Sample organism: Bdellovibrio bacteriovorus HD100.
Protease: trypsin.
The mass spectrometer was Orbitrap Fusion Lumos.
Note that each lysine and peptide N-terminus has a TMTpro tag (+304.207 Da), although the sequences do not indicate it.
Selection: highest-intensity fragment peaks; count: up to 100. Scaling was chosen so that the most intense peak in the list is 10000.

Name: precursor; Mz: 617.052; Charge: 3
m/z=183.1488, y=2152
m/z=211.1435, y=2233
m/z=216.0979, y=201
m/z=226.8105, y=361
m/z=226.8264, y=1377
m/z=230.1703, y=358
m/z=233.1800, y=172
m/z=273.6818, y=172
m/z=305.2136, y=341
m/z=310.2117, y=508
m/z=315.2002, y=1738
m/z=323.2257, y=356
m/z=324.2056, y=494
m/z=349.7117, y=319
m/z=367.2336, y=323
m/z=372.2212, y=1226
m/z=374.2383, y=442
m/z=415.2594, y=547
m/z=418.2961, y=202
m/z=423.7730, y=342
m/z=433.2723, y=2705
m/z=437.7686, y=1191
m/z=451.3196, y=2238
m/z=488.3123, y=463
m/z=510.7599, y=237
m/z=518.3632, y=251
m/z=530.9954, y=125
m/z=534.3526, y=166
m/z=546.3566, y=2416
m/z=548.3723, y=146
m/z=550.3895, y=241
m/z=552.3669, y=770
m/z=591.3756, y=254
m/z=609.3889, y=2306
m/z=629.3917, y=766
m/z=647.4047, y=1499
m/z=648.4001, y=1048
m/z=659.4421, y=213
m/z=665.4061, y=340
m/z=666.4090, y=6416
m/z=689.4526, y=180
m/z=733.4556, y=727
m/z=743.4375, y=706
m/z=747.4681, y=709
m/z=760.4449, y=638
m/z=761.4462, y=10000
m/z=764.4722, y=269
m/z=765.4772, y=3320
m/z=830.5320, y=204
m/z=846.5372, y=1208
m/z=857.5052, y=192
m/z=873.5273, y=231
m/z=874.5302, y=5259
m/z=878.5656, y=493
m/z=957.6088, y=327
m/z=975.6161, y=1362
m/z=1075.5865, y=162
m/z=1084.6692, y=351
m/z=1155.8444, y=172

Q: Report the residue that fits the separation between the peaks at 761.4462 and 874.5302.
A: Gap: 113.0840 | Match: leucine or isoleucine (L/I) | Residue mass: 113.0841

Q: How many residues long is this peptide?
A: It contains 12 residues.

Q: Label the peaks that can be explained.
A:
451.3196  y1 +K
552.3669  y2 +T
609.3889  y3 +G
666.4090  y4 +G
765.4772  y5 +V
878.5656  y6 +I
975.6161  y7 +P
488.3123  y7²⁺
433.2723  b1 +Q
546.3566  b2 +I
647.4047  b3 +T
761.4462  b4 +N
874.5302  b5 +I
1084.6692  b7 +PI
534.3526  y2-H2O
591.3756  y3-H2O
648.4001  y4-H2O
747.4681  y5-H2O
374.2383  y5-H2O²⁺
957.6088  y7-H2O
629.3917  b3-H2O
743.4375  b4-H2O
857.5052  b5-NH3
518.3632  a2
733.4556  a4
846.5372  a5
183.1488  int. IP-CO
211.1435  int. IP
216.0979  int. TN
310.2117  int. PIV
367.2336  int. PIVG
305.2136  cleaved tag

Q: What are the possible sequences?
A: QITNIPIVGGTK
How sure: firm